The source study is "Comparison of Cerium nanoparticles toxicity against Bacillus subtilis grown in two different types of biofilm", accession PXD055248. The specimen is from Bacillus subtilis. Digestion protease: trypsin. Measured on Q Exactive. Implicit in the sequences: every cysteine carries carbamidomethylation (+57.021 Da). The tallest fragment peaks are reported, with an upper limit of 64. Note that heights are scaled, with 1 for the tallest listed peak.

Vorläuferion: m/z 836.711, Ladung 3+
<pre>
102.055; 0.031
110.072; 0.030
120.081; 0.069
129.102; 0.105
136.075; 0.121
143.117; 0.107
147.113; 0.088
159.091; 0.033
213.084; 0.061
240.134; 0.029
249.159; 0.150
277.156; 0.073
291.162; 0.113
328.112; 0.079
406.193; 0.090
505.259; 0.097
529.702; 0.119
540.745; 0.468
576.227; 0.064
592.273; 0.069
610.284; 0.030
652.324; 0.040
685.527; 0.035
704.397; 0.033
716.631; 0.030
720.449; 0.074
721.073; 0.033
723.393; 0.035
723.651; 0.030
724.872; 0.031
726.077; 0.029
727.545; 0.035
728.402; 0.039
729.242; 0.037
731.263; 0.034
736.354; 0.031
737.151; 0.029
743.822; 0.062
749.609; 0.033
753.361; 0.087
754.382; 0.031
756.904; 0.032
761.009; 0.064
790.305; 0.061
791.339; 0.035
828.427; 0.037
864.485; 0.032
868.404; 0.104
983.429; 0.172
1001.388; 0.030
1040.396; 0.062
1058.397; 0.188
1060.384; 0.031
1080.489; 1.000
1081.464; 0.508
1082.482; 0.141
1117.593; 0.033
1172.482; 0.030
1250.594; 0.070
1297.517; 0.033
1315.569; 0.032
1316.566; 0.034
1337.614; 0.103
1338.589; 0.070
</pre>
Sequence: LYM[Oxidation]SVDM[Oxidation]EGISGLPDDTFVDSGK
Conf.: very high
Modifications: oxidation on M3 and oxidation on M7
Formula: C107H166N24O41S2
Intensity explained: 63%
Cleavages seen: 15 of 22
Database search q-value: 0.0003
Protein match: D-aminopeptidase (dppA, P26902)
Organism: Bacillus subtilis
Observed mass: 2507.111 Da
Residues whose order the peaks leave open: L1-Y2, M3-V5, D6-E8, D16-T17, S21-G22
Peak assignments:
  147.113 y1
  291.162 y3
  406.193 y4
  505.259 y5
  652.324 y6
  868.404 y8
  983.429 y9
  1080.489 y10
  540.745 y10++
  1250.594 y12
  1337.614 y13
  754.382 y15++
  277.156 b2
  610.284 b5
  1001.388 b8
  1058.397 b9
  1315.569 b12
  129.102 y1-H2O
  736.354 y7-NH3
  592.273 b5-H2O
  1040.396 b9-H2O
  249.159 a2
  213.084 int PD
  328.112 int PDD
  576.227 int PDDTF
  102.055 E immonium
  120.081 F immonium
  136.075 Y immonium
  1316.566 b12 13C